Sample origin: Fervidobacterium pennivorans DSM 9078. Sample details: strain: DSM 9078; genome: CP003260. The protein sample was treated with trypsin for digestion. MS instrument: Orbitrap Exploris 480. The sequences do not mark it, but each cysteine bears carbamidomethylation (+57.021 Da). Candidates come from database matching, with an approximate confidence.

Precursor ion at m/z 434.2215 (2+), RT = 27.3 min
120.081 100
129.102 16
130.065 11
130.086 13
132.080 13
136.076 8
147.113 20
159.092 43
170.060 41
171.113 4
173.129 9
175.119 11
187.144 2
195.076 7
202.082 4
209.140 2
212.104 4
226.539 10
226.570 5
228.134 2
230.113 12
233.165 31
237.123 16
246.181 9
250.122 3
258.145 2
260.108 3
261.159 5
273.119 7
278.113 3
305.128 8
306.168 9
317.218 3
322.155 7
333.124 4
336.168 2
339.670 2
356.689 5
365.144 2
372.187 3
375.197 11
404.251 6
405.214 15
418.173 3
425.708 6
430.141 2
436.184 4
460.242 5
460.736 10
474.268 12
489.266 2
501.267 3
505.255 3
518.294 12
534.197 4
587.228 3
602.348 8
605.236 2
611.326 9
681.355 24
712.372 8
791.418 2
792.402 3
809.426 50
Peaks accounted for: 147.113 -> y1; 246.181 -> y2; 317.218 -> y3; 404.251 -> y4; 518.294 -> y5; 681.355 -> y6; 129.102 -> y1-H2O; 130.086 -> y1-NH3; 501.267 -> y5-NH3; 534.197 -> b4-NH3; 605.236 -> b5-NH3; 322.155 -> a2; 425.708 -> parent-NH3^2+; 258.145 -> int SAV; 273.119 -> int NSA; 365.144 -> int YNS; 372.187 -> int NSAV; 436.184 -> int YNSA; 136.076 -> imm. Y; 159.092 -> imm. W
Candidate: WYNSAVK (confident, 99%)
Calculated mass: 866.4287 Da
Precursor error: -0.2 ppm
Bond coverage: 6 of 6
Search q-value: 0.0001
Measured neutral mass: 866.428 Da
Termini: one end was not made by the enzyme
Order taken from the database: none